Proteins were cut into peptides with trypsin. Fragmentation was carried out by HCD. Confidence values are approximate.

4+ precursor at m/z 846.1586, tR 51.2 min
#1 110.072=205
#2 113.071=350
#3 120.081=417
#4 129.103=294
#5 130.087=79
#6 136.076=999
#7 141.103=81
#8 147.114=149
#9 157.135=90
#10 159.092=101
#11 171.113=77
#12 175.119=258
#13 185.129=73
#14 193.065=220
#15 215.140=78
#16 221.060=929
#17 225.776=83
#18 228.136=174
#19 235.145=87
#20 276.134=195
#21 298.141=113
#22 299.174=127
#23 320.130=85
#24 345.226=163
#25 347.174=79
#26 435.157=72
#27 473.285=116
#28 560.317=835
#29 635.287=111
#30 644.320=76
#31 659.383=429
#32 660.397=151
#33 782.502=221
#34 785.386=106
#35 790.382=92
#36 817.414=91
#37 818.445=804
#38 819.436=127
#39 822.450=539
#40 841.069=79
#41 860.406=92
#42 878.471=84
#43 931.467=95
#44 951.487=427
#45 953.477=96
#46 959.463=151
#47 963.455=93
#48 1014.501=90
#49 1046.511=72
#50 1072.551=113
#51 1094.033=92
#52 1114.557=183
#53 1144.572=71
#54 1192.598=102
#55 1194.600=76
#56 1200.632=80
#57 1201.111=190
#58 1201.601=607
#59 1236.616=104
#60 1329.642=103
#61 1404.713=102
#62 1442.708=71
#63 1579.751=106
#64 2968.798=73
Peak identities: 175.119 -> y1, 345.226 -> y3, 473.285 -> y4, 560.317 -> y5, 659.383 -> y6, 822.450 -> y7, 951.487 -> y8, 1114.557 -> y9, 1201.601 -> y10, 1329.642 -> y11, 1442.708 -> y12, 1201.111 -> y22++, 1236.616 -> y23++, 221.060 -> b2, 320.130 -> b3, 435.157 -> b4, 1014.501 -> y18-NH3++, 1192.598 -> y22-NH3++, 193.065 -> a2, 171.113 -> internal AV, 276.134 -> internal FQ, 299.174 -> internal QGL, 347.174 -> internal FQA, 110.072 -> imm H, 120.081 -> imm F, 136.076 -> imm Y
Leading candidate: GM[+31.9898]VDSLFQAPTGTGTHHAVLQSYEYVSQGLR, probable
Modified residues: dioxidation on M2; Elemental formula: C147H225N41O49S; Monoisotopic mass: 3380.6096 Da; Error: -1.3 ppm; Backbone bonds with an ion: 16 of 30; Measured neutral mass: 3380.605 Da; Residues the ladder does not order: G1-M2, S5-Q8, P10-V19, G29-L30